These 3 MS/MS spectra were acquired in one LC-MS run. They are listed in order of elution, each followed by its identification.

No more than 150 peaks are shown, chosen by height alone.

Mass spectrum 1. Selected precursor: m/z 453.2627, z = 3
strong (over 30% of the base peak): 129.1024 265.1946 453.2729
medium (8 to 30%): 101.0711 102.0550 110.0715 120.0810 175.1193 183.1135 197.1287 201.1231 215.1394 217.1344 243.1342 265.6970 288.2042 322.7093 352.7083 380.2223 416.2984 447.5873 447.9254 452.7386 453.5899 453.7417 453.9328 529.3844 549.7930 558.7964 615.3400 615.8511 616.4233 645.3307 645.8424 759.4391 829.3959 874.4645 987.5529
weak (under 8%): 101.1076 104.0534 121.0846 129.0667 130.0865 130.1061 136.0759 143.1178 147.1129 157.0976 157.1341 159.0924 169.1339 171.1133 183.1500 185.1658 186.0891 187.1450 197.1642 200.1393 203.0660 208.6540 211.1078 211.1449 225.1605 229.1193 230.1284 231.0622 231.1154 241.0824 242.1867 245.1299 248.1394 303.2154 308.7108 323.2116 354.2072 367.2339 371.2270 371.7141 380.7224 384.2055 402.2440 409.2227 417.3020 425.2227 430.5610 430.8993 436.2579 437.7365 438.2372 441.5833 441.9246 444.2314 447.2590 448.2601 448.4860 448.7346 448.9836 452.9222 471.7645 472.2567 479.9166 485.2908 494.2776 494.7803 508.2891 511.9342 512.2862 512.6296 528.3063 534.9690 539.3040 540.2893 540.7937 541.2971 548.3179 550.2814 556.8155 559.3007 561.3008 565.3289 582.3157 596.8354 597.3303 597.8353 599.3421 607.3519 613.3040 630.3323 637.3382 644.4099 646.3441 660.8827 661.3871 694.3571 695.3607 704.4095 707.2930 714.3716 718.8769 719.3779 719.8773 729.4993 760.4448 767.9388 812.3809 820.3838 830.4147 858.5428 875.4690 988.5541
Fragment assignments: y1 175.1193 | y2 288.2042 | y3 416.2984 | y3^2+ 208.6540 | y4 529.3844 | y4^2+ 265.1946 | y5 644.4099 | y5^2+ 322.7093 | y6 759.4391 | y6^2+ 380.2223 | y7 874.4645 | y7^2+ 437.7365 | y8 987.5529 | y8^2+ 494.2776 | y9^2+ 558.7964 | y10^2+ 615.3400 | b2 242.1867 | b3 371.2270 | b5 599.3421 | b6 714.3716 | b7 829.3959 | y3-NH3^2+ 200.1393 | y6-NH3^2+ 371.7141 | y9-H2O^2+ 549.7930 | y9-NH3^2+ 550.2814 | b2-NH3 225.1605 | b3-NH3 354.2072 | b5-NH3 582.3157 | a1 101.1076 | prec-H2O^3+ 447.2590 | prec-NH3^3+ 447.5873 | imm(E) 102.0550 | y4^2+ isotope 265.6970 | y5^2+ isotope 323.2116 | y6^2+ isotope 380.7224 | y3 isotope 417.3020 | y7^2+ isotope 438.2372 | prec-NH3^3+ isotope 447.9254 | prec-NH3^3+ 2nd isotope 448.2601 | y8^2+ isotope 494.7803 | y9^2+ isotope 559.3007 | y6 isotope 760.4448 | y7 isotope 875.4690 | y8 isotope 988.5541
Best match: KLEIDDDLKLR (secure)
Formula: C59H104N16O20
Calculated mass: 1356.7613 Da
Error: +3.7 ppm

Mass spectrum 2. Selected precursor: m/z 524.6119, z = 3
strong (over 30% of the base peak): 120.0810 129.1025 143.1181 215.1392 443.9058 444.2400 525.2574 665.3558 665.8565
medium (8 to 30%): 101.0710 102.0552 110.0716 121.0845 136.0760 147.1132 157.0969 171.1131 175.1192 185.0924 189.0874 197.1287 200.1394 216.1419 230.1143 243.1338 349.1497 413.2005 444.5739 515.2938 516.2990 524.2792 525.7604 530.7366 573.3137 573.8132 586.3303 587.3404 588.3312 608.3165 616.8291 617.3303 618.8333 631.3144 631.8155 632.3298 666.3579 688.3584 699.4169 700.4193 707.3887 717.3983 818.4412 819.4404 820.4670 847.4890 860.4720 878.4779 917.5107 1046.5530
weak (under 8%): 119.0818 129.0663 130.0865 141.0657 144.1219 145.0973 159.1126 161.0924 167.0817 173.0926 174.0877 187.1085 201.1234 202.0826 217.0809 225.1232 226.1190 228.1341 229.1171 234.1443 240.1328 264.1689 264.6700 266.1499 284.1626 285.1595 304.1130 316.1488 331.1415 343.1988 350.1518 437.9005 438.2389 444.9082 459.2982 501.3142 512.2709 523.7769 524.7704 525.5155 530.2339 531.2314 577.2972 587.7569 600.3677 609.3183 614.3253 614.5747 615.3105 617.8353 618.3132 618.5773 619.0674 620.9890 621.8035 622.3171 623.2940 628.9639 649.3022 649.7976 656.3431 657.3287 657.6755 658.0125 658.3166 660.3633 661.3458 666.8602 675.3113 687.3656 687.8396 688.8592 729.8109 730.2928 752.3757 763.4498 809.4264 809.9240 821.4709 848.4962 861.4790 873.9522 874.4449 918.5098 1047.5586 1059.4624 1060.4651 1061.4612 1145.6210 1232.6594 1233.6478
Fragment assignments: y1 147.1132 | y6 717.3983 | y7 818.4412 | y8 917.5107 | y9 1046.5530 | y10 1145.6210 | y10^2+ 573.3137 | y11 1232.6594 | y11^2+ 616.8291 | y12^2+ 665.3558 | y12^3+ 443.9058 | b2 243.1338 | y1-H2O 129.1025 | y1-NH3 130.0865 | y11-NH3^2+ 608.3165 | y12-H2O^2+ 656.3431 | b2-H2O 225.1232 | a1 102.0552 | a2 215.1392 | int. PSV-H2O 266.1499 | int. PSV 284.1626 | int. SVE 316.1488 | int. PSVEV 512.2709 | a2 isotope 216.1419 | y12^3+ isotope 444.2400 | y12^3+ 2nd isotope 444.5739 | y12^3+ 3rd isotope 444.9082 | y10^2+ isotope 573.8132 | y11^2+ isotope 617.3303 | y11^2+ 2nd isotope 617.8353 | y12^2+ isotope 665.8565 | y12^2+ 2nd isotope 666.3579 | y12^2+ 3rd isotope 666.8602 | y7 isotope 819.4404 | y8 isotope 918.5098 | y9 isotope 1047.5586
Best match: ELPSVEVTEEGVRK (secure)
Formula: C67H114N18O25
Calculated mass: 1570.8203 Da
Error: -4.1 ppm

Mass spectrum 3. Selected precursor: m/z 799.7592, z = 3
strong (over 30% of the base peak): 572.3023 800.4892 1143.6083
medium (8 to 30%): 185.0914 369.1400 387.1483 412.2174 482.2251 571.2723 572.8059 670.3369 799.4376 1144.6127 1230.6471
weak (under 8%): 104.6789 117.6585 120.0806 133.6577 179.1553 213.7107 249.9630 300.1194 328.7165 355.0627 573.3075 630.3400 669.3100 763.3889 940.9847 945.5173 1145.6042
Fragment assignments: y7 763.3889 | y11 1143.6083 | y11^2+ 572.3023 | y12 1230.6471 | b2 185.0914 | b3 300.1194 | b4 387.1483 | b6 571.2723 | b7 670.3369 | y19-NH3^2+ 940.9847 | b4-H2O 369.1400 | b5-H2O 482.2251 | imm(F) 120.0806 | y11^2+ isotope 572.8059 | y11^2+ 2nd isotope 573.3075 | y11 isotope 1144.6127
Best match: (ac)-AADSLAVLAEALSPPVSPGDFLSK (probable)
Formula: C108H173N25O36
Calculated mass: 2396.2475 Da
Error: +3.4 ppm

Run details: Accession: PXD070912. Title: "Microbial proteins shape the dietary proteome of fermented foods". The sample: material: tempeh; extract: SDS lysate, S-Trap tryptic peptides. Proteolysis was carried out with trypsin. Instrument and fragmentation method: Orbitrap Exploris 480, HCD.